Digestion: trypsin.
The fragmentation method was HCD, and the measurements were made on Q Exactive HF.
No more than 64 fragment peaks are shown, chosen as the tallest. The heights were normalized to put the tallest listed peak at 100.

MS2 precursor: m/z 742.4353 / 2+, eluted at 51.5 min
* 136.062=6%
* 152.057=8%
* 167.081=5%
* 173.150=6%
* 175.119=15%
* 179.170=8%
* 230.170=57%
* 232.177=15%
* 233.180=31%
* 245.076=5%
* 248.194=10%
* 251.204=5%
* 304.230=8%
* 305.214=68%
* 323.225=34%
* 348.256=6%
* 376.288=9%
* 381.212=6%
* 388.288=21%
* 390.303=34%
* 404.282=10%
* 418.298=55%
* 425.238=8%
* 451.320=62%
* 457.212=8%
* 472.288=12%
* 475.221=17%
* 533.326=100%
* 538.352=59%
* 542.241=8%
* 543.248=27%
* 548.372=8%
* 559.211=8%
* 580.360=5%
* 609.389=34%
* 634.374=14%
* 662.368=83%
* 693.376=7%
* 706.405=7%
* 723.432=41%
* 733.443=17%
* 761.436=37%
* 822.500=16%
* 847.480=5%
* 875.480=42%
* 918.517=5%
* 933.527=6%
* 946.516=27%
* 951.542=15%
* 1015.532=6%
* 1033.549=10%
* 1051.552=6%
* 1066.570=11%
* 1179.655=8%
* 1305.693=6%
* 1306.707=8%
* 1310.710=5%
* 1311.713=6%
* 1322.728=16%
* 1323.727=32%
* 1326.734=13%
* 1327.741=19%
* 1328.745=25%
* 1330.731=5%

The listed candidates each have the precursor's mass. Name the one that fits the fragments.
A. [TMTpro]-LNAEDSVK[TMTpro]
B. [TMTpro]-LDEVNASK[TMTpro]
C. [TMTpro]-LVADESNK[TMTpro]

Best fit: B

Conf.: 0.99
Assignments: y(1) +K[TMTpro] at 451.320, y(2) +S at 538.352, y(3) +A at 609.389, y(4) +N at 723.432, y(5) +V at 822.500, y(6) +E at 951.542, y(7) +D at 1066.570, b(1) +[TMTpro]-L at 418.298, b(2) +D at 533.326, b(3) +E at 662.368, b(4) +V at 761.436, b(5) +N at 875.480, b(6) +A at 946.516, b(7) +S at 1033.549, y(4)-NH3 at 706.405, y(6)-H2O at 933.527, b(7)-H2O at 1015.532, a(1) at 390.303, a(3) at 634.374, a(4) at 733.443, a(5) at 847.480, a(6) at 918.517, DE internal at 245.076, cleaved tag at 305.214